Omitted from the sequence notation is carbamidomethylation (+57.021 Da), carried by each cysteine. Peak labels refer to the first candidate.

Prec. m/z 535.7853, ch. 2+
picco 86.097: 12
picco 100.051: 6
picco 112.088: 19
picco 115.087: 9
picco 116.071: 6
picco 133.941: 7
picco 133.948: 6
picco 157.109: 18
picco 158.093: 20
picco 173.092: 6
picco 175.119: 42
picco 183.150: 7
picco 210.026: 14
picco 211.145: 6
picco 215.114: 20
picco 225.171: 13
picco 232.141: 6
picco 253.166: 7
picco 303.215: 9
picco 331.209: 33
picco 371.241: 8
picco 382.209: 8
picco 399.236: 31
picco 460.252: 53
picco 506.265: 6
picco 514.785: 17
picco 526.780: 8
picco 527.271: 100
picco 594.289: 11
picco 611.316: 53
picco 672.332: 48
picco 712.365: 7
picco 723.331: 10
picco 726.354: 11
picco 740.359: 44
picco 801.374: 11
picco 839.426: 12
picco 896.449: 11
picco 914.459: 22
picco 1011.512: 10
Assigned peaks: y1 (175.119), y2 (232.141), y3 (331.209), y4 (460.252), y6 (672.332), y7 (801.374), y8 (914.459), b3 (399.236), b5 (611.316), b6 (740.359), b7 (839.426), b8 (896.449), y1-H2O (157.109), y1-NH3 (158.093), y2-NH3 (215.114), b2-NH3 (253.166), b3-NH3 (382.209), b5-NH3 (594.289), b6-NH3 (723.331), a3 (371.241), a6 (712.365), parent-H2O++ (526.780), parent-NH3++ (527.271), L/I immonium (86.097), R-NH3 immonium (112.088)
What it could be:
- RLEPDEVGR | almost certain
PTMs: none; Formula: C44H75N15O16; Theoretical neutral mass: 1069.5516 Da; Precursor mass error: +4.1 ppm; Backbone bonds with an ion: 7 of 8; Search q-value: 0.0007; From protein: Glucose-6-phosphate 1-dehydrogenase (zwf, A0A0S4KR21); Protein positions: 261-269; Species: Candidatus Nitrospira; Neutral mass: 1069.556 Da

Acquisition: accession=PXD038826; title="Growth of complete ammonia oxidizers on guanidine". The sample derives from Candidatus Nitrospira inopinata. The digestion used trypsin. These are HCD spectra acquired on Q Exactive HF.